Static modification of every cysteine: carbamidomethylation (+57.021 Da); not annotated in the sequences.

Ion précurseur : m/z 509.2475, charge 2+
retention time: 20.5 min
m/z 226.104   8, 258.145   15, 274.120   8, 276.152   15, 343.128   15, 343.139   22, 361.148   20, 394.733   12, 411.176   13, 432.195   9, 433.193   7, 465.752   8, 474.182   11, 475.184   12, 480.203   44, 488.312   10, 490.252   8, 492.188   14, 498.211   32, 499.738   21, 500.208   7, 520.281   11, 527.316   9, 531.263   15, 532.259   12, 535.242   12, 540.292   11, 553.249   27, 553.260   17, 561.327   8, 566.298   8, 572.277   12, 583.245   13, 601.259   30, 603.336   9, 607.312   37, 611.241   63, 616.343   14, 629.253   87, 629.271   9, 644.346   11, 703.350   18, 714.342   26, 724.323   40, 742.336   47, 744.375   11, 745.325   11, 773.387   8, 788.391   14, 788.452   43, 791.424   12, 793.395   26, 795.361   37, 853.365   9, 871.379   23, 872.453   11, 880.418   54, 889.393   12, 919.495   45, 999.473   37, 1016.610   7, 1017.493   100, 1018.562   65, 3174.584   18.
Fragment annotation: 276.152 -> y2, 520.281 -> y4, 607.312 -> y5, 793.395 -> y6, 880.418 -> y7, 411.176 -> b3, 498.211 -> b4, 629.253 -> b5, 742.336 -> b6, 871.379 -> b7, 258.145 -> y2-H2O, 480.203 -> b4-H2O, 611.241 -> b5-H2O, 724.323 -> b6-H2O, 853.365 -> b7-H2O, 601.259 -> a5, 714.342 -> a6
Putative IDs:
1. HSWSMIEK - 0.99
Modified residues: none; Matched intensity: 41%; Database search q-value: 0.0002; Observed mass: 1016.480 Da; Residues whose order the peaks leave open: none

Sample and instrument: Sampled organism(s): Adineta vaga. The sample: material: whole animal soluble protein extract. Digested with trypsin. Instrument | timsTOF Pro.